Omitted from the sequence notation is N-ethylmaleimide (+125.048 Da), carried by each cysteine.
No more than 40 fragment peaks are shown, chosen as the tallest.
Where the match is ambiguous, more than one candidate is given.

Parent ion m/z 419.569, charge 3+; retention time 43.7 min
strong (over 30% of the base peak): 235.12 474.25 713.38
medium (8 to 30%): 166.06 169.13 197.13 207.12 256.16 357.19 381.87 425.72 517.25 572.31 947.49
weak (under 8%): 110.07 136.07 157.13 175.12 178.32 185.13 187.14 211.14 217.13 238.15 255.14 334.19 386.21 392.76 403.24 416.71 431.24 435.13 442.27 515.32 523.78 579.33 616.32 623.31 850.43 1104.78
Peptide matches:
#1 IPVPHPVMNPR [99%]
Mods: none | Calculated monoisotopic mass: 1255.6859 Da | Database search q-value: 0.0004 | Measured neutral mass: 1255.685 Da
Peak assignments: 713.38 y6, 235.12 int(PH), 474.25 y8++, 169.13 int(PV-CO), 947.49 y8, 572.31 y10++, 381.87 y10+++, 425.72 y7++, 357.19 y6++, 207.12 int(PH-CO), 197.13 int(PV), 517.25 y4, 616.32 y5, 850.43 y7, 523.78 y9++, 110.07 imm. H, 431.24 int(PVPH), 175.12 y1, 255.14 y2-NH3, 211.14 b2, 386.21 y3, 334.19 int(VPH)

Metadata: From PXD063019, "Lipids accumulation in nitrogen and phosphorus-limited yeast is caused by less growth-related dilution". Organisms in this study: Yarrowia lipolytica and Rhodotorula toruloides. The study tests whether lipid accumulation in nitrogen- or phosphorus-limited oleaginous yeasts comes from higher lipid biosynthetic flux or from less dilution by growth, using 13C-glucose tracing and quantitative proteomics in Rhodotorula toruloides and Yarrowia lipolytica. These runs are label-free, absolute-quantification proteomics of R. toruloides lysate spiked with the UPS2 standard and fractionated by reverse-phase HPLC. The sample: strain: IFO0880; material: cells; method: label-free data-dependent acquisition, Orbitrap Fusion Lumos. Proteolysis was carried out with trypsin. Ions fragmented via HCD.